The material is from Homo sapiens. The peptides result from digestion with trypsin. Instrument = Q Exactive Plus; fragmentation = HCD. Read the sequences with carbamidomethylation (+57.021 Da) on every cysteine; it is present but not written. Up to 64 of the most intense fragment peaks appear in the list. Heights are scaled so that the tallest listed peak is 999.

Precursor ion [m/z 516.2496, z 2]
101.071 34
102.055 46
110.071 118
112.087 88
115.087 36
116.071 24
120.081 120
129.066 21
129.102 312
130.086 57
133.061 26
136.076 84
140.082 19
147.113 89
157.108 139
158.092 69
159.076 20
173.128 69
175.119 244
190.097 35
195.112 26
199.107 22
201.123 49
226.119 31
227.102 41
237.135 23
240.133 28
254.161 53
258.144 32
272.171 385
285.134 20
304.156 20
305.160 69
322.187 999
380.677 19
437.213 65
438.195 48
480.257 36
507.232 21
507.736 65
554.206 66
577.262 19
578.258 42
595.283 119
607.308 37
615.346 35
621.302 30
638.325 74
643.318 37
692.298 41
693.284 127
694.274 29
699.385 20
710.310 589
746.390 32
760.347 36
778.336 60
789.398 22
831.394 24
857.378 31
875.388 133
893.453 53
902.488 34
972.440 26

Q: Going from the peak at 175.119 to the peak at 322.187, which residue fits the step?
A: Gap: 147.068 | Match: phenylalanine (F) | Residue mass: 147.068

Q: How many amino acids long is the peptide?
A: Residues: 8.

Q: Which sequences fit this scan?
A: RPPEDDFR
Confidence: 0.99

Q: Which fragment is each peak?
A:
102.055 immonium E
112.087 immonium R-NH3
120.081 immonium F
157.108 y1-H2O
158.092 y1-NH3
175.119 y1
195.112 int PP
199.107 int PE-CO
227.102 int PE
237.135 b2-NH3
254.161 b2
305.160 y2-NH3
322.187 y2
437.213 y3
438.195 y7(2+)
480.257 b4
507.736 p-NH3(2+)
554.206 int PPEDD
578.258 b5-NH3
595.283 b5
692.298 b6-H2O
693.284 b6-NH3
710.310 b6
778.336 y6
857.378 b7
875.388 y7

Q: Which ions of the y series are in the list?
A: y1, y2, y3, y6 and y7.

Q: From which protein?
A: RNA-binding protein 12B (RBM12B, Q8IXT5), residues 605 to 612.